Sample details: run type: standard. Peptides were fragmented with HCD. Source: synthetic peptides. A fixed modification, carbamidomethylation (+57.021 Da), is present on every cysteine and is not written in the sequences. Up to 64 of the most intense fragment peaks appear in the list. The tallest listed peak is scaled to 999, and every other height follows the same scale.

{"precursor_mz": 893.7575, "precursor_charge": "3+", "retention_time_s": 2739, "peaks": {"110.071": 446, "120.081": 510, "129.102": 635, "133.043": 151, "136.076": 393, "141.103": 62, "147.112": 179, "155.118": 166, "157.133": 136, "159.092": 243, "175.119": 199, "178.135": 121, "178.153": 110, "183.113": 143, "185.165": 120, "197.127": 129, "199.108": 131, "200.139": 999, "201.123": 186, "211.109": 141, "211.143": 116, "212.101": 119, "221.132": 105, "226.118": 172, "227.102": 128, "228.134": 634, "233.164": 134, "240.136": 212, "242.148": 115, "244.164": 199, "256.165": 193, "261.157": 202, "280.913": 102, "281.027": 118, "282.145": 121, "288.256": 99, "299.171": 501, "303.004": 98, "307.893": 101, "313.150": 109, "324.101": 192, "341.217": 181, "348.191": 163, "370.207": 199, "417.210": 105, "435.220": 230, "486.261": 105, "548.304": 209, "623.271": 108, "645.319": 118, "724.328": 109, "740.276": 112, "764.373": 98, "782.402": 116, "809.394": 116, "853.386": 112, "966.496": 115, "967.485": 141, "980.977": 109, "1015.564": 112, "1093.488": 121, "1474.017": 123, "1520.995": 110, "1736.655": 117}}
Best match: NLAALVSEDHGVDTSQEMSFLSSNK, 0.90
Modifications: none
Measured neutral mass: 2678.251 Da
Peaks accounted for:
* 147.112 = y1+
* 261.157 = y2+
* 348.191 = y3+
* 435.220 = y4+
* 548.304 = y5+
* 782.402 = y7+
* 228.134 = b2+
* 299.171 = b3+
* 370.207 = b4+
* 129.102 = y1-H2O+
* 417.210 = y4-H2O+
* 211.109 = b2-NH3+
* 282.145 = b3-NH3+
* 200.139 = a2+
* 256.165 = internal LAA
* 110.071 = H immonium
* 120.081 = F immonium